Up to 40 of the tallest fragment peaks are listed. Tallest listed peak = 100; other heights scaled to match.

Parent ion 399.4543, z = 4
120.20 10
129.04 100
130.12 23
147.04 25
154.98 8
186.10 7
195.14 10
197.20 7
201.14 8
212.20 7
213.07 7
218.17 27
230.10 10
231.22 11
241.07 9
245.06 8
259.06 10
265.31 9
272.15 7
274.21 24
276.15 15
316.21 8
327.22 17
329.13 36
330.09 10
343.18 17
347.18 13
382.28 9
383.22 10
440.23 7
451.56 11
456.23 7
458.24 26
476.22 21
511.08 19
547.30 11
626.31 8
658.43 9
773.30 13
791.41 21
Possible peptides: {"FKEGITKDEAEEAK": "almost certain, 99%"}
PTMs: none
Chemical formula: C69H111N17O26
Theoretical neutral mass: 1593.7886 Da
Bonds covered: 8 of 13
Observed mass: 1593.788 Da
Residues the ladder does not order: F1-K2, E3-I5, T6-K7, D8-E9
Labelled peaks: 147.04 -> y1 +K | 218.17 -> y2 +A | 347.18 -> y3 +E | 476.22 -> y4 +E | 547.30 -> y5 +A | 274.21 -> y5²⁺ | 791.41 -> y7 +DE | 511.08 -> y9²⁺ +TK | 276.15 -> b2 +FK | 129.04 -> y1-H2O | 201.14 -> y2-NH3 | 329.13 -> y3-H2O | 458.24 -> y4-H2O | 773.30 -> y7-H2O | 658.43 -> b6-H2O or y6-H2O

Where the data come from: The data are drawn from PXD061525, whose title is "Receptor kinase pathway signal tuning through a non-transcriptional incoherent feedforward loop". In terms of species, the sample is from Arabidopsis thaliana. Sample conditions: treatment: CLE45 peptide; material: roots; dose: 20 nM; time: 3 h treatment; extract: anti-GFP immunoprecipitate, gel lane 15-250 kDa. The proteins were cleaved with trypsin. Tandem mass spectra were obtained on Orbitrap Fusion. Fragment tolerance: 0.5 m/z.